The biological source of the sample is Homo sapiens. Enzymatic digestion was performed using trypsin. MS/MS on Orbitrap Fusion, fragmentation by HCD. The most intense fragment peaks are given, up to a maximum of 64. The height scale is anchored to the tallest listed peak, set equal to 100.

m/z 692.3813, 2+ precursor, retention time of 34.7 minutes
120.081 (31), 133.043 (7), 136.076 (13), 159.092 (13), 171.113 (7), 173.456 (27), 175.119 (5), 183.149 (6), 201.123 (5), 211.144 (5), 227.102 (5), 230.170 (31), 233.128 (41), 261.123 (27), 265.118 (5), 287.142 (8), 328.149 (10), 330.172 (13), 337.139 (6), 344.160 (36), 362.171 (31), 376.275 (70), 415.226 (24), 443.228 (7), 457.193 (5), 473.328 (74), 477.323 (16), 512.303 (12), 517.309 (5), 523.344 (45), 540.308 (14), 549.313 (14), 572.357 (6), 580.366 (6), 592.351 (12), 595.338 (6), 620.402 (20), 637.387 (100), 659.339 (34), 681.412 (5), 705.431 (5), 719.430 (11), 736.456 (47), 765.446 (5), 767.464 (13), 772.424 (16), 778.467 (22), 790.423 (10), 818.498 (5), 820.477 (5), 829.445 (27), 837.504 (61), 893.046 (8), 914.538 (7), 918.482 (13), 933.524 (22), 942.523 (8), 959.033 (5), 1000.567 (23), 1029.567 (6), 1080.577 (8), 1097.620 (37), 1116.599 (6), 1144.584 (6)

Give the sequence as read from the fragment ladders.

Taking the precursor at m/z 692.3813 with its charge of 2+, we get a neutral mass of 1382.748 Da.

Stepping through the y ions from the C-terminus, beginning from water plus a proton (19.018):
y1 376.275: +357.257 = K(+229.16)
y2 523.344: +147.069 = F
y3 637.387: +114.043 = N
y4 736.456: +99.069 = V
y5 837.504: +101.048 = T
y6 1000.567: +163.063 = Y
y7 1097.620: +97.053 = P
Last y ion to MH+: 286.14 = a gap that this step does not resolve

Putting the steps together: <286.14>PYTVNFK[TMT6plex]. This is not a full sequence.

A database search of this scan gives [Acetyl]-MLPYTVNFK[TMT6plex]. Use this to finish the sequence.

[Acetyl]-ML accounts for the 286.14 gap (calc. 286.135).
Total: 1382.747 Da calculated, 1382.748 Da from the precursor.

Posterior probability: 0.99
Fragment ions:
y1 376.275
y2 523.344
y3 637.387
y4 736.456
y5 837.504
y6 1000.567
y7 1097.620
y7++ 549.313
b2 287.142
y4-NH3 719.430
y5-NH3 820.477
y7-H2O++ 540.308
int(LP-CO) 183.149
int(TV) 201.123
int(LP) 211.144
int(PY-CO) 233.128
int(PY) 261.123
int(YT) 265.118
int(PYT-H2O) 344.160
int(PYT) 362.171
imm. F 120.081
imm. Y 136.076
cleaved tag 230.170